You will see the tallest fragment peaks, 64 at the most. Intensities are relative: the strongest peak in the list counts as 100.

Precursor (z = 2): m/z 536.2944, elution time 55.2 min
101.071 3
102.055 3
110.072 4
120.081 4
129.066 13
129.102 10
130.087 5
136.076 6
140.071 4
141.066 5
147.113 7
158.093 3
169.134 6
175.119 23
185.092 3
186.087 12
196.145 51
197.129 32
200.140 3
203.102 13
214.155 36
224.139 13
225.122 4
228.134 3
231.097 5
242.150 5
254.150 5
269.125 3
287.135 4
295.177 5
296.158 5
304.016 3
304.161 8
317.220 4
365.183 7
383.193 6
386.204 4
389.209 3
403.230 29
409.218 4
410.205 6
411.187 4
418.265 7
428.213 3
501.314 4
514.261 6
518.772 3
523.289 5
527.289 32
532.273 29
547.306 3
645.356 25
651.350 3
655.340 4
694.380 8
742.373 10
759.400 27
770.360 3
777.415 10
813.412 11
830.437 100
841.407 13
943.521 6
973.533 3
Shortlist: {"QIANLEVER": "secure, 99%"}
PTMs: none
Theoretical neutral mass: 1070.5720 Da
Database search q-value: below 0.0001
Source protein: Chaperone protein ClpB (clpA, A0AAI8MLV8)
Residues: 417-425
Species: Helicobacter cinaedi
Precursor neutral mass: 1070.574 Da
Order not fixed by the main ion series: none
Peak assignments:
101.071 3 a1
102.055 3 Imm-E
110.072 4 ?
120.081 4 ?
129.066 13 ?
129.102 10 ?
130.087 5 ?
136.076 6 ?
140.071 4 ?
141.066 5 ?
147.113 7 ?
158.093 3 y1-NH3
169.134 6 ?
175.119 23 y1
185.092 3 ?
186.087 12 int. AN
196.145 51 ?
197.129 32 ?
200.140 3 int. NL-CO
203.102 13 ?
214.155 36 a2
224.139 13 b2-H2O
225.122 4 b2-NH3
228.134 3 int. NL
231.097 5 ?
242.150 5 b2
254.150 5 ?
269.125 3 ?
287.135 4 y2-NH3
295.177 5 b3-H2O
296.158 5 b3-NH3
304.016 3 ?
304.161 8 y2
317.220 4 ?
365.183 7 ?
383.193 6 ?
386.204 4 y3-NH3
389.209 3 ?
403.230 29 y3
409.218 4 b4-H2O
410.205 6 b4-NH3
411.187 4 ?
418.265 7 ?
428.213 3 int. ANLE
501.314 4 ?
514.261 6 y4-H2O
518.772 3 ?
523.289 5 b5-NH3
527.289 32 precursor-H2O^2
532.273 29 y4
547.306 3 ?
645.356 25 y5
651.350 3 b6-H2O
655.340 4 ?
694.380 8 ?
742.373 10 y6-NH3
759.400 27 y6
770.360 3 ?
777.415 10 ?
813.412 11 y7-NH3
830.437 100 y7
841.407 13 ?
943.521 6 y8
973.533 3 ?
Further peaks fit a co-eluting peptide: TEM(ox)FETGIK (2+, m/z 536.26): 147.113 y1; 231.097 b2; 317.220 y3; 418.265 y4; 547.306 y5; 694.380 y6; 841.407 y7

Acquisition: The sample is from Helicobacter cinaedi CCUG 18818 = ATCC BAA-847. Recorded for this sample: strain: ATCC BAA-847. Proteins were subjected to digestion with trypsin. Spectrometer: Q Exactive HF.